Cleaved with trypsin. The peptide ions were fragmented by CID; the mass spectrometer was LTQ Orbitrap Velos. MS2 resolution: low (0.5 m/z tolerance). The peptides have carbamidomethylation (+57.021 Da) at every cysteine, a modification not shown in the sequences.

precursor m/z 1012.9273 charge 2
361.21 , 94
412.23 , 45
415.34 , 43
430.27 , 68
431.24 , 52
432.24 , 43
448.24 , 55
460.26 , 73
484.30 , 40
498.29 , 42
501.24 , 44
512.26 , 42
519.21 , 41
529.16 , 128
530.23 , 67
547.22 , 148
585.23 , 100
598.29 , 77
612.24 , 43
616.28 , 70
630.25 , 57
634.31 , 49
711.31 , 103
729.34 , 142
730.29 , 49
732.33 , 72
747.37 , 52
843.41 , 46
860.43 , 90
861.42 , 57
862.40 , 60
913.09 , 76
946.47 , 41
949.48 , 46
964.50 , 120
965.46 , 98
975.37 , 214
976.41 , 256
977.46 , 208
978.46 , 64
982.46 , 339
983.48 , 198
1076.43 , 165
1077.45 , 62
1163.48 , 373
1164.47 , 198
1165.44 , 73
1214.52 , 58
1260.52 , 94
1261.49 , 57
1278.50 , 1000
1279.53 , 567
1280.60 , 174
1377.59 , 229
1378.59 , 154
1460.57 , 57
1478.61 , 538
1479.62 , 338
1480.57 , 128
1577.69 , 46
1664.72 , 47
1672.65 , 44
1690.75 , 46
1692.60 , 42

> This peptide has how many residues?
18 residues.

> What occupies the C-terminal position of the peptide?
K = lysine.

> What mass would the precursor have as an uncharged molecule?
2023.840 Da, calculated as (m/z − 1.00728) × 2.

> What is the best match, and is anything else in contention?
AECSVTVDSTDQM[Oxidation]SYTSK (90%)

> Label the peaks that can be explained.
* 498.29 = y_4
* 585.23 = y_5 +S
* 732.33 = y_6 +M[Oxidation]
* 860.43 = y_7 +Q
* 975.37 = y_8 +D
* 1076.43 = y_9 +T
* 1163.48 = y_10 +S
* 1278.50 = y_11 +D
* 1377.59 = y_12 +V
* 1478.61 = y_13 +T
* 1577.69 = y_14 +V
* 1664.72 = y_15 +S
* 913.09 = y_16^2+ +C
* 361.21 = b_3 +AEC
* 448.24 = b_4 +S
* 547.22 = b_5 +V
* 747.37 = b_7 +TV
* 862.40 = b_8 +D
* 949.48 = b_9 +S
* 1165.44 = b_11 +TD
* 1690.75 = b_15
* 843.41 = y_7-NH3
* 1260.52 = y_11-H2O
* 1460.57 = y_13-H2O
* 430.27 = b_4-H2O
* 529.16 = b_5-H2O
* 630.25 = b_6-H2O
* 729.34 = b_7-H2O
* 1672.65 = b_15-H2O
* 519.21 = a_5
* 861.42 = y_7 M+1
* 1077.45 = y_9 M+1
* 1164.47 = y_10 M+1
* 1279.53 = y_11 M+1
* 1378.59 = y_12 M+1
* 1479.62 = y_13 M+1

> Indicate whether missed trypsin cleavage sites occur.
None were missed.

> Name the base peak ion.
m/z 1278.50 is identified as y_11, representing the last 11 residues (DSTDQMSYTSK), charge 1+.

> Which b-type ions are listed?
b3, b4, b5, b7, b8, b9, b11 and b15.